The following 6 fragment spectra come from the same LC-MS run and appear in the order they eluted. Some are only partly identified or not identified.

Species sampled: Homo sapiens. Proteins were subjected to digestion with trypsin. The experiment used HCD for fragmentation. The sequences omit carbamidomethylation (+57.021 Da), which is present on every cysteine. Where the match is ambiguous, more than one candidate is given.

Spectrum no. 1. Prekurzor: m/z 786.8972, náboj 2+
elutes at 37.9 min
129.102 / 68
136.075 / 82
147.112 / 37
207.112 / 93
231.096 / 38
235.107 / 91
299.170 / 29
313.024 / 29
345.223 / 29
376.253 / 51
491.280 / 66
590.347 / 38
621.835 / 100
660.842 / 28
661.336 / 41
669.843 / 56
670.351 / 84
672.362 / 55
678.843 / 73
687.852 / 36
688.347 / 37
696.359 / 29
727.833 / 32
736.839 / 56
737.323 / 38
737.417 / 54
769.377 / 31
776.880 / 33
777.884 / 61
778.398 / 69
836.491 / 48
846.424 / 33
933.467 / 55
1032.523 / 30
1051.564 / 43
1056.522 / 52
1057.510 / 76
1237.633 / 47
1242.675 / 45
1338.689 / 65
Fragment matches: 147.112 is y1 +K, 376.253 is y3 +TK, 491.280 is y4 +D, 590.347 is y5 +V, 737.417 is y6 +F, 836.491 is y7 +V, 1051.564 is y9 +NT, 1237.633 is y11 +GE, 1338.689 is y12 +T, 669.843 is y12²⁺, 235.107 is b2 +YA, 129.102 is y1-H2O, 660.842 is y12-H2O²⁺, 661.336 is y12-NH3²⁺, 696.359 is y13-H2O²⁺, 207.112 is a2, 777.884 is parent-H2O²⁺, 136.075 is imm. Y, 670.351 is y12²⁺ isotope
Possible identities:
1. YATGENTVFVDTKK, probability 0.99
Share of listed intensity explained: 53%
Protein match: Oxysterol-binding protein-related protein 9 (OSBPL9, Q96SU4)
Protein's organism: Homo sapiens

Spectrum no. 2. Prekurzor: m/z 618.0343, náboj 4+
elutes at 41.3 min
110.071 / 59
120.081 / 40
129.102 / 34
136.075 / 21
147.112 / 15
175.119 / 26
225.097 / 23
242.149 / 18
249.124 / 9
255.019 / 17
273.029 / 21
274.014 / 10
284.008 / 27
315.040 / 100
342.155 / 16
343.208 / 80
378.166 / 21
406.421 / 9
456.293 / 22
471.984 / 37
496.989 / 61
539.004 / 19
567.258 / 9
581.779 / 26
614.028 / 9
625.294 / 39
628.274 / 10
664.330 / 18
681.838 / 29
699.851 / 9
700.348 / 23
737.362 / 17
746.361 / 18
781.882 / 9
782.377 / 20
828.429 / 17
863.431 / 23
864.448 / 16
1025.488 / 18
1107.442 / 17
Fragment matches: 175.119 is y1 +R, 343.208 is y3 +PA, 456.293 is y4 +L, 1025.488 is y9, 581.779 is y10²⁺ +H, 625.294 is y11²⁺ +S, 681.838 is y12²⁺ +I, 746.361 is y13²⁺ +E, 781.882 is y14²⁺ +A, 342.155 is b3 +FGH, 737.362 is y13-H2O²⁺, 110.071 is imm. H, 120.081 is imm. F, 782.377 is y14²⁺ isotope
Possible identities:
1. FGHSSFDQAEISHSESEHLPAR as its M+1 isotope, probability 0.85
2. anything else, probability 0.15
Share of listed intensity explained: 42%
Protein match: Large subunit GTPase 1 homolog (LSG1, Q9H089)
Protein's organism: Homo sapiens

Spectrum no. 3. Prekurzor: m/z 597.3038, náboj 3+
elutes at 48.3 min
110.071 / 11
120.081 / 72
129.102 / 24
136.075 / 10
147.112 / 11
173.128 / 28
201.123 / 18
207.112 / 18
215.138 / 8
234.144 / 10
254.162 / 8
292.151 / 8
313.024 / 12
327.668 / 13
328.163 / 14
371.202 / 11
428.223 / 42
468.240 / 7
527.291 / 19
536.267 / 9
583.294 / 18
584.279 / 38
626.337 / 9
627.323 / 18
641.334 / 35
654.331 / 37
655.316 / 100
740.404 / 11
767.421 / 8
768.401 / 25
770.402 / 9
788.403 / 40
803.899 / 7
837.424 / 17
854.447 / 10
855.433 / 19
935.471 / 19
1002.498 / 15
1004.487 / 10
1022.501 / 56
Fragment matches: 147.112 is y1 +K, 234.144 is y2 +S, 371.202 is y3 +H, 428.223 is y4 +G, 527.291 is y5 +V, 641.334 is y6 +N, 788.403 is y7 +F, 935.471 is y8 +F, 468.240 is y8²⁺, 1022.501 is y9 +S, 254.162 is b2 +RP, 584.279 is b5 +SQN[Deamidated], 655.316 is b6 +A, 328.163 is b6²⁺, 768.401 is b7 +I, 855.433 is b8 +S, 1002.498 is b9 +F, 129.102 is y1-H2O, 770.402 is y7-H2O, 1004.487 is y9-H2O, 837.424 is b8-H2O, 627.323 is a6, 740.404 is a7, 173.128 is int IS-CO, 201.123 is int IS, 110.071 is imm. H, 120.081 is imm. F
Possible identities:
1. RPSQN[Deamidated]AISFFNVGHSK, probability 0.65
2. RPSQ[Deamidated]NAISFFNVGHSK, probability 0.35
The peaks do not settle the modification site.
Protein match: Oxysterol-binding protein-related protein 11 (OSBPL11, Q9BXB4)
Protein's organism: Homo sapiens

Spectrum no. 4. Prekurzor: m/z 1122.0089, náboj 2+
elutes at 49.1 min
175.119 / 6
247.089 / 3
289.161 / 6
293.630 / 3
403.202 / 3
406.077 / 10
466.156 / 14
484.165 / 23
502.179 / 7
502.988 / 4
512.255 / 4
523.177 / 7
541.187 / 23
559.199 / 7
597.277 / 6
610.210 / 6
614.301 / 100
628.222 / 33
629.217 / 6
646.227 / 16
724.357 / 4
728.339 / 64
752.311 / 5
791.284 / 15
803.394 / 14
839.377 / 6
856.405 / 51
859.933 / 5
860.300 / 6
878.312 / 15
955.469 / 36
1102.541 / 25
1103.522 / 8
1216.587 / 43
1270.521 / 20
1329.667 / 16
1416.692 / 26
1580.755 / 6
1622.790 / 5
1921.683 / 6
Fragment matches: 175.119 is y1 +R, 289.161 is y2 +N, 403.202 is y3 +N, 614.301 is y5 +PN, 728.339 is y6 +N, 856.405 is y7 +Q, 955.469 is y8 +V, 1102.541 is y9 +F, 1216.587 is y10 +N, 1329.667 is y11 +I, 1416.692 is y12 +S, 597.277 is y5-NH3, 839.377 is y7-NH3, 502.179 is b5-NH3, 559.199 is b6-NH3, 646.227 is b7-NH3, 1270.521 is b12-NH3
Possible identities:
1. QDSSTGSYSINFVQNPNNNR as its M+1 isotope, probability 0.90
Share of listed intensity explained: 66%
Protein match: Tetratricopeptide repeat protein 1 (TTC1, Q99614)
Protein's organism: Homo sapiens

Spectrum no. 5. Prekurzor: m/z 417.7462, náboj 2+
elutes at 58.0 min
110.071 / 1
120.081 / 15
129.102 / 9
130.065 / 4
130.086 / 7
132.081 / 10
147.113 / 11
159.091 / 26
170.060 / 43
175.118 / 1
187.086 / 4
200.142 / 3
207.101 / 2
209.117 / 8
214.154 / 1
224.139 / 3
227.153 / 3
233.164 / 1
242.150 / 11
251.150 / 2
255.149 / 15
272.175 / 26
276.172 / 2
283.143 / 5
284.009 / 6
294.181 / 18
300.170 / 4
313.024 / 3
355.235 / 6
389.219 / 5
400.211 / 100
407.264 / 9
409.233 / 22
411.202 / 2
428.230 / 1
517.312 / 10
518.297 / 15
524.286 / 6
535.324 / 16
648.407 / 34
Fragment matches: 147.113 is y1 +K, 294.181 is y2 +F, 407.264 is y3 +L, 535.324 is y4 +Q, 648.407 is y5 +I, 300.170 is b2 +WI, 428.230 is b3 +Q, 129.102 is y1-H2O, 130.086 is y1-NH3, 276.172 is y2-H2O, 517.312 is y4-H2O, 518.297 is y4-NH3, 411.202 is b3-NH3, 524.286 is b4-NH3, 272.175 is a2, 409.233 is parent-NH3²⁺, 214.154 is int IQ-CO, 242.150 is int IQ, 355.235 is int IQL, 389.219 is int QLF, 120.081 is imm. F, 159.091 is imm. W
Possible identities:
1. WIQLFK, probability 0.99
Share of listed intensity explained: 54%
Protein match: Ubiquitin-protein ligase E3C (UBE3C, Q15386)
Protein's organism: Homo sapiens

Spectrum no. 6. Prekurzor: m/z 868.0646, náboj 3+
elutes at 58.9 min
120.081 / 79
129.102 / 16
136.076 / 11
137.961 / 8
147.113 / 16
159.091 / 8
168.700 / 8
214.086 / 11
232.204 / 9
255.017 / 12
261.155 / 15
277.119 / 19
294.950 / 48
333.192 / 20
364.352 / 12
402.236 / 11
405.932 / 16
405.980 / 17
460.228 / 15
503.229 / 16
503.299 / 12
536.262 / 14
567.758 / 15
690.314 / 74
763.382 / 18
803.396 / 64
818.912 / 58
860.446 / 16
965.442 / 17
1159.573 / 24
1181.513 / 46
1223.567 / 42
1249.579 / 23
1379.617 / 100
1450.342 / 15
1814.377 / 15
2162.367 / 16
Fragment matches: 147.113 is y1 +K, 333.192 is y2 +W, 503.299 is y4 +AV, 763.382 is y6 +ME, 965.442 is y8 +SD, 1181.513 is y10 +DT, 1379.617 is y12 +PT, 690.314 is y12²⁺, 1223.567 is b10, 129.102 is y1-H2O, 567.758 is b9-H2O²⁺, 1159.573 is b10-CH4SO, 120.081 is imm. F, 159.091 is imm. W
Possible identities:
1. HKFMVQSM[Oxidation]FAPTDTSDMEAVWK, probability 0.50
2. HKFM[Oxidation]VQSMFAPTDTSDMEAVWK, probability 0.35
The peaks do not settle the modification site.
Protein match: Vesicle-associated membrane protein-associated protein B/C (VAPB, O95292)
Protein's organism: Homo sapiens